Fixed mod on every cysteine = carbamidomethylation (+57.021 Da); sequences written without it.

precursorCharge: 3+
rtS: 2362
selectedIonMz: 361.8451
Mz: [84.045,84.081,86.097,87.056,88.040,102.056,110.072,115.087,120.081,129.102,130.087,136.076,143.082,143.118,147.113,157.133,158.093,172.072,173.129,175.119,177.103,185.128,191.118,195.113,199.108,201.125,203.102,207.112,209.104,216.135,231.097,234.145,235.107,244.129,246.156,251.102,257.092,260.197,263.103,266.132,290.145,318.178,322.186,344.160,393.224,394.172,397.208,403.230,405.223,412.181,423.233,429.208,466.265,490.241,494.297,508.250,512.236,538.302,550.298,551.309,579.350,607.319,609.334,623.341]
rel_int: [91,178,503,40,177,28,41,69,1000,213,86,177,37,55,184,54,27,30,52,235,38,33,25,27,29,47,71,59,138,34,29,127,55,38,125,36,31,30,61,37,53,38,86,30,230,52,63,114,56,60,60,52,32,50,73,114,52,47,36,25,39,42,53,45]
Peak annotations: 120.081 -> imm. F; 175.119 -> y1; 393.224 -> y3; 84.081 -> imm. K-NH3; 88.040 -> imm. D; 246.156 -> y2; 508.250 -> y4; 84.045 -> imm. Q-NH3; 412.181 -> b4-NH3; 429.208 -> b4; 490.241 -> y4-H2O; 244.129 -> b2; 216.135 -> a2; 158.093 -> y1-NH3
Suggested sequence: KDGQFDFAR (99%)
Modified residues: none; Elemental formula: C48H70N14O15; Theoretical neutral mass: 1082.5145 Da; Backbone bonds with an ion: 6 of 8; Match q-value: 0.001; Measured neutral mass: 1082.513 Da

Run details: Digestion protease: trypsin.